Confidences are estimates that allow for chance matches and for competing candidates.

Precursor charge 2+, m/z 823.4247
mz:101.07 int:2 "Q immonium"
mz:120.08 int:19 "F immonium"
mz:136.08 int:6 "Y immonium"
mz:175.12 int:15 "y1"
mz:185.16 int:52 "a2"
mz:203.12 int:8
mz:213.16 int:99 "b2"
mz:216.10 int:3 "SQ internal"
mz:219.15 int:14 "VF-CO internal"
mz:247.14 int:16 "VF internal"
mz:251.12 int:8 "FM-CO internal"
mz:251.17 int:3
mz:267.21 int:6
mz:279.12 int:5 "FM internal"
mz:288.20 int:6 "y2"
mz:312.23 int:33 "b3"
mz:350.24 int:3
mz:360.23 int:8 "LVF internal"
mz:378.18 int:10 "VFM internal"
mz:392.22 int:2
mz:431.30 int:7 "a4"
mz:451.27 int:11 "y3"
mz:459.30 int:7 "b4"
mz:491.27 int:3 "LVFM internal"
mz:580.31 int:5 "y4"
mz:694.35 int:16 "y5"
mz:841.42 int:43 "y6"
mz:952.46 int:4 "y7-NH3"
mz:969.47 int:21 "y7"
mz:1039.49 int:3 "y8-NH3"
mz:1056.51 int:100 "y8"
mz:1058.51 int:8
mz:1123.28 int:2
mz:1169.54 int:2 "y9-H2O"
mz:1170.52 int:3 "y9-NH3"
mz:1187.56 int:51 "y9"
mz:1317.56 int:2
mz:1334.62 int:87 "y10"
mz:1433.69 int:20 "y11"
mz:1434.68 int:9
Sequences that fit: {"VLVFMSQFNEYIR": "very strong, 99%"}
Molecular formula: C77H116N18O20S
Calculated mass: 1644.8334 Da
Error: +0.9 ppm
Share of listed intensity explained: 94%
Cleavages seen: 11 of 12
Source protein: Male fertility factor kl3 (kl-3, A8Y5B7)
Taxon: Drosophila melanogaster

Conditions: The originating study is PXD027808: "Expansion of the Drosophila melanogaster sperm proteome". Material from Drosophila melanogaster was analysed. Experimental condition: strain: w1118; material: sperm from seminal vesicles; time: 7 days old; medium: cornmeal medium. Proteins were cut into peptides with trypsin. The measurements were made on Q Exactive.